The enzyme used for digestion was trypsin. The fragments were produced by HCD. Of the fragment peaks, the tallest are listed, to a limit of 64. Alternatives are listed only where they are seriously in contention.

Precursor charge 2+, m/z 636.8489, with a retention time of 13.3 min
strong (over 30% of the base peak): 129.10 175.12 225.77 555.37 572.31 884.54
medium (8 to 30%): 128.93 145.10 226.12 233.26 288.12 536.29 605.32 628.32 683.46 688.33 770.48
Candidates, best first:
  TADTNSKPIVAR (0.99)
PTMs: none | Elemental formula: C53H93N17O19 | Monoisotopic mass: 1271.6834 Da | Precursor error: -0.1 ppm | Share of listed intensity explained: 43% | Cleavages seen: 5 of 11 | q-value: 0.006 | Residues the ladder does not order: T1-D3, N5-S6, P8-A11
Labelled peaks: 175.12 (y1 +R); 555.37 (y5); 683.46 (y6 +K); 884.54 (y8 +NS); 288.12 (b3 +TAD); 145.10 (a2)